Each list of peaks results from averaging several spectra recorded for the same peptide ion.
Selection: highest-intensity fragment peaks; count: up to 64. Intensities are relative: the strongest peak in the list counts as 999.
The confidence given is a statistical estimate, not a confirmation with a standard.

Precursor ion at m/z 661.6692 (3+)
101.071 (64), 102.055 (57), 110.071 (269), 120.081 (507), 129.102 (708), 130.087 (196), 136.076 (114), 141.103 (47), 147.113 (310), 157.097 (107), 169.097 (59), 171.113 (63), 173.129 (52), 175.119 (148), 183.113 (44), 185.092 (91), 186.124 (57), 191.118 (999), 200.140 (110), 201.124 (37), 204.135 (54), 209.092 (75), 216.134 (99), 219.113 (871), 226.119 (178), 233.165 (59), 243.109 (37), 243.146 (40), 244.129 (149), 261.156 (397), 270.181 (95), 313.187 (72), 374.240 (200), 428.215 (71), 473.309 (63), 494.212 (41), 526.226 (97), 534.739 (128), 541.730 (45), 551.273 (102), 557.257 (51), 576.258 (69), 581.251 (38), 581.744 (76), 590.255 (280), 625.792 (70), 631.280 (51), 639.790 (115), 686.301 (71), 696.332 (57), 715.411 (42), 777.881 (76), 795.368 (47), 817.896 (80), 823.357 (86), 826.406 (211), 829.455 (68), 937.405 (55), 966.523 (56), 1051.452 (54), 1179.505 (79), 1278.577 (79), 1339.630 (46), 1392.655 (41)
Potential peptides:
* AFIPSKDEEHNNQVLNK - 0.99
Calculated monoisotopic mass: 1981.9858 Da | Intensity explained: 70% | Bond coverage: 10 of 16 | Protein's organism: Escherichia coli | Order taken from the database: A1-F2, S5-K6, D7-H10, N12-Q13
Explained peaks:
ion	m/z
immonium Q	101.071
immonium E	102.055
immonium H	110.071
immonium F	120.081
y(1)-H2O+	129.102
y(1)-NH3+	130.087
y(1)+	147.113
internal PS-CO	157.097
internal PS	185.092
a(2)+	191.118
internal SK	216.134
b(2)+	219.113
internal NQ	243.109
y(2)-H2O+	243.146
y(2)-NH3+	244.129
y(2)+	261.156
internal PSK	313.187
y(3)+	374.240
internal PSKD	428.215
y(4)+	473.309
internal HNNQ	494.212
y(14)+++	551.273
internal PSKDE	557.257
b(11)-H2O++	625.792
internal PSKDEE	686.301
y(6)+	715.411
y(13)++	777.881
y(14)-NH3++	817.896
y(14)++	826.406
y(7)+	829.455
y(11)+	1339.630

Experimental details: Taxonomy: Escherichia coli. Spectra were acquired by HCD fragmentation.